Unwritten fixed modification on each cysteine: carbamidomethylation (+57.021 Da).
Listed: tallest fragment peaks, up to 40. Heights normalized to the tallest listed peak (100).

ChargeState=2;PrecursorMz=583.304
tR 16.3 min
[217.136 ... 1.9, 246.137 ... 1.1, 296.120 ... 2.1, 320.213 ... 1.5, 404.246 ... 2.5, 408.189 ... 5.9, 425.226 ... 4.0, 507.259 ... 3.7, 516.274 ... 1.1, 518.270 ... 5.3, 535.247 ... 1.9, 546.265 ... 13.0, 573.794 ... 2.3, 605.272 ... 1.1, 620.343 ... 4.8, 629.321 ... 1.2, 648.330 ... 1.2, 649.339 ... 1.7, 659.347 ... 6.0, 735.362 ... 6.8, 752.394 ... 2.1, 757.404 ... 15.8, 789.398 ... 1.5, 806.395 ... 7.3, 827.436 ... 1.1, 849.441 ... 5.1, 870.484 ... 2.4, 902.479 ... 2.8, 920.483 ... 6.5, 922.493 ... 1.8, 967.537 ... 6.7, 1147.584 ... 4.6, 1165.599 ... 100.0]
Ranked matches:
1. (-17.03)-QSPLHLVCTK: 99%
Modifications: cyclisation to pyroglutamate on the N-terminus
Elemental formula: C51H84N14O15S
Theoretical neutral mass: 1164.5961 Da
Backbone bonds with an ion: 6 of 9
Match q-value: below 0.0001
Species: Akkermansia muciniphila
Residues the ladder does not order: Q1-S2, C8-K10
Fragment matches: {"408.189": "y(3) +CTK", "507.259": "y(4) +V", "620.343": "y(5) +L", "757.404": "y(6) +H", "870.484": "y(7) +L", "967.537": "y(8) +P", "296.120": "b(3) +(-17.03)-QSP", "546.265": "b(5) +LH", "659.347": "b(6) +L", "518.270": "a(5)", "1165.599": "precursor"}
Probable second peptide in the scan: MLAPSNFASVK [z=2] - y(4) 404.246, y(7) 752.394, y(8) 849.441, y(9) 920.483

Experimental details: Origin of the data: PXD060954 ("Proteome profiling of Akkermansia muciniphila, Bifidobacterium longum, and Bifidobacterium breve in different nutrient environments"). The sample originates from Akkermansia muciniphila ATCC BAA-835. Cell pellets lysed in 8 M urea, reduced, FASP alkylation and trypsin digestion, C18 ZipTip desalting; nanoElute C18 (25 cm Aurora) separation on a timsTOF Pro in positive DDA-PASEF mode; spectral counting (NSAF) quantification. Recorded for this sample: strain: ATCC BAA-835; treatment: monoculture; medium: BHI base medium; material: cell pellet; time: 24 h. Digestion of the proteins employed trypsin. Which instrument? timsTOF Pro.